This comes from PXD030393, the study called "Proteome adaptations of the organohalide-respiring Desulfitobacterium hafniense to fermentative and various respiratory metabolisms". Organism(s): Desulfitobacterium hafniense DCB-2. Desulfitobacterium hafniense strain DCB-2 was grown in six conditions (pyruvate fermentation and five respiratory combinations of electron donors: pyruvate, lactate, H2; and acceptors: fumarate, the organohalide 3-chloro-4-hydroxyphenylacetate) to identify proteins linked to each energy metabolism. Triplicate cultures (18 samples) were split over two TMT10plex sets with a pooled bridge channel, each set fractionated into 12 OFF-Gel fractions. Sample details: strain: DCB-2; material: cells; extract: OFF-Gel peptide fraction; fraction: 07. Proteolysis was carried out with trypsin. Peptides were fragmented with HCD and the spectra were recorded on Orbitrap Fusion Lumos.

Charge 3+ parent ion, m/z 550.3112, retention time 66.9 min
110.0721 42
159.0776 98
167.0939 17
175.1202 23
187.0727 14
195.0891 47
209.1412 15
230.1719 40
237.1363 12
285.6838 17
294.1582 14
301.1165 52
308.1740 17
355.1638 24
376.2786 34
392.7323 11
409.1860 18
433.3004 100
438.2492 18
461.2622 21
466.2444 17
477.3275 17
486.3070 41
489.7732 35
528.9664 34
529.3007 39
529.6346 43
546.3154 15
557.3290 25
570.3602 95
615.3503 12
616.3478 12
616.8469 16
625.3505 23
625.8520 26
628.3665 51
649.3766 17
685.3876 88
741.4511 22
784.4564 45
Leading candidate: (+229.16)-QAGAAIVC(+57.02)GDTK(+229.16), probability 90%
Modifications: a TMT 6/10/11-plex tag on the N-terminus, carbamidomethylation on C8 and a TMT 6/10/11-plex tag on K12; Elemental formula: C64[13C]8H123N17[15N]2O22S; Intensity explained: 16%; Backbone bonds with an ion: 6 of 11; Source protein: Hydrogenase expression/formation protein HypE (Dhaf_3633, B8FQW3); Location: 116-127
Peak assignments: 376.28 [y1+]; 477.33 [y2+]; 649.38 [y4+]; 557.33 [b4+]; 628.37 [b5+]; 741.45 [b6+]; 230.17 [whole tag]